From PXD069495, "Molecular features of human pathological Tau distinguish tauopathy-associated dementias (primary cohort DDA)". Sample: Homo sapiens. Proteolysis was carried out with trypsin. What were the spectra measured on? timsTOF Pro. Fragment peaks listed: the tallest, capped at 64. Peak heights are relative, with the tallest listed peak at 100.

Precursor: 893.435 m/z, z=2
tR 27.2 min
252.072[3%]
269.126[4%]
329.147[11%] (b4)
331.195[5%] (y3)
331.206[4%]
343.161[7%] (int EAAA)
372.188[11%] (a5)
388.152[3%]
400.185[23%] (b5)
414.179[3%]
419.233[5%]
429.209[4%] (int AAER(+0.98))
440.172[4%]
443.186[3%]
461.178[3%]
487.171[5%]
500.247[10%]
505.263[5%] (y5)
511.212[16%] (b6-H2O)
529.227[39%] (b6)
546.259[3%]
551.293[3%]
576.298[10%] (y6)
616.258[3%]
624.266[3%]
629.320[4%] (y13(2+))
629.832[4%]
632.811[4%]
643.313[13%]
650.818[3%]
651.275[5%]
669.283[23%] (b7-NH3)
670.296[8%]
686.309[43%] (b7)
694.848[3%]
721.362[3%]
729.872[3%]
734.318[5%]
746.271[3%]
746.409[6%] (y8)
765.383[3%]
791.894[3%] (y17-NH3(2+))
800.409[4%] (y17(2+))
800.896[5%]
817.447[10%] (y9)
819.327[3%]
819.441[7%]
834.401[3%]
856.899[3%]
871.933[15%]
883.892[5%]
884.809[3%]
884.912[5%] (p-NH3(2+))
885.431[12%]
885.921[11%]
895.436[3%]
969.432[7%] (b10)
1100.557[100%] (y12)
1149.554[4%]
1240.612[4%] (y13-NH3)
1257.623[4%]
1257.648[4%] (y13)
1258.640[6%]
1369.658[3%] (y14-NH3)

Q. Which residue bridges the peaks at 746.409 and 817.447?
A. Here the gap is 71.038, a match for alanine (A) with its residue mass of 71.037.

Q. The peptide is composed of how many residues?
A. 19 residues long.

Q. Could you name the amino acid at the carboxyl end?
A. K, that is, lysine.

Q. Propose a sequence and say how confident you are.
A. GEAAAER(+0.98)PGEAAVASSPSK
Confidence: 90%